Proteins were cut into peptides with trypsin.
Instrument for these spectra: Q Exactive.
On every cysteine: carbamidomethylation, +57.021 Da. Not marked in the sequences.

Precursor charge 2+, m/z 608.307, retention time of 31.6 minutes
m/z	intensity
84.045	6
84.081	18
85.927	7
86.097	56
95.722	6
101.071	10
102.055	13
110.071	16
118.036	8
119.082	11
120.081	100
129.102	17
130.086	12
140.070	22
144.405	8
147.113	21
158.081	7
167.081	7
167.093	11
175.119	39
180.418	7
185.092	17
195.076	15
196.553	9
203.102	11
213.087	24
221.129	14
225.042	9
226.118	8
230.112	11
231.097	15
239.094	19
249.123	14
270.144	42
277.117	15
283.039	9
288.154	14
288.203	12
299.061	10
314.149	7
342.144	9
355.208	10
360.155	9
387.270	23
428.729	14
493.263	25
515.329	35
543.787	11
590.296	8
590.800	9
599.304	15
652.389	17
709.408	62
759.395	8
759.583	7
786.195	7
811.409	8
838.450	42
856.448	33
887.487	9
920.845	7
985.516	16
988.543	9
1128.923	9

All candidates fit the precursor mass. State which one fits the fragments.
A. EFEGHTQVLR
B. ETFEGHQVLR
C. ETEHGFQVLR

Final answer: B, ETFEGHQVLR. Matched b and y ion counts: 6 for A, 12 for B and 8 for C.

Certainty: very high
Ion assignments: y(1) at 175.119, y(2) at 288.203, y(3) at 387.270, y(4) at 515.329, y(5) at 652.389, y(6) at 709.408, y(6)++ at 355.208, y(7) at 838.450, y(8) at 985.516, y(8)++ at 493.263, y(9)++ at 543.787, b(2) at 231.097, b(2)-H2O at 213.087, b(3)-H2O at 360.155, b(6)-H2O++ at 342.144, a(1) at 102.055, a(2) at 203.102, prec-H2O++ at 599.304, int(TF-CO) at 221.129, int(TF) at 249.123, int(FE) at 277.117, imm E-H2O at 84.045, imm L/I at 86.097, imm Q at 101.071, imm H at 110.071, imm F at 120.081